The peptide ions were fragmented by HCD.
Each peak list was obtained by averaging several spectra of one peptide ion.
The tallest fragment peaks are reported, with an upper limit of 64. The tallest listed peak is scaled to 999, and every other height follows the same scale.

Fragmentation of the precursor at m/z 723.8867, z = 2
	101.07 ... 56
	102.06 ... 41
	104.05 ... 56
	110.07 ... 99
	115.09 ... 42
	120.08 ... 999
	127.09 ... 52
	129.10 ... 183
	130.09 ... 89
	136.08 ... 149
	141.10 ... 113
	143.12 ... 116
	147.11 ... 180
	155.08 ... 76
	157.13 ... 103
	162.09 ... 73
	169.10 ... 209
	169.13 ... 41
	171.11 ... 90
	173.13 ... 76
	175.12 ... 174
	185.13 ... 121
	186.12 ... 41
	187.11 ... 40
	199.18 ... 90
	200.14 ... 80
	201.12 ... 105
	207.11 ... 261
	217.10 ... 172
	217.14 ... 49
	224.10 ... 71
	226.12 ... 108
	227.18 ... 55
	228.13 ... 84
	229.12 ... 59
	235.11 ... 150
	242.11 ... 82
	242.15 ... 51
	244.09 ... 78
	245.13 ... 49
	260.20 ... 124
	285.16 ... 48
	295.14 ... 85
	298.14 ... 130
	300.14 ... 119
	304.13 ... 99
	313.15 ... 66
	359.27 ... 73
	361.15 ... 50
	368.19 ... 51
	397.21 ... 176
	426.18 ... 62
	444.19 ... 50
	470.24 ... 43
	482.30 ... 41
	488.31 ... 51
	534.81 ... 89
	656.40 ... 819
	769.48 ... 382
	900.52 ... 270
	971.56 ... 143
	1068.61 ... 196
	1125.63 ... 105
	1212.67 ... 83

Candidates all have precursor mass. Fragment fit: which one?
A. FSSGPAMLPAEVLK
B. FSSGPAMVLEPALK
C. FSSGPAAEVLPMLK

Candidate A. Count the b and y ions that match: 13 for A, 10 for B and 10 for C.

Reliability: 0.99
Matched peaks:
imm(E) 102.06
imm(M) 104.05
imm(F) 120.08
internal GP-CO 127.09
y1-H2O+ 129.10
y1-NH3+ 130.09
internal PA-CO 141.10
y1+ 147.11
internal GP 155.08
internal PA 169.10
internal EV-CO 201.12
a2+ 207.11
b2-H2O+ 217.10
internal ML-CO 217.14
internal SGP-H2O 224.10
internal GPA 226.12
internal EV 229.12
b2+ 235.11
internal SGP 242.11
internal ML 245.13
y2+ 260.20
internal PAE 298.14
internal PAM 300.14
b3-H2O+ 304.13
internal SGPA 313.15
y3+ 359.27
b4-H2O+ 361.15
internal PAEV 397.21
y4+ 488.31
y10++ 534.81
y6+ 656.40
y7+ 769.48
y8+ 900.52
y9+ 971.56
y10+ 1068.61
y11+ 1125.63
y12+ 1212.67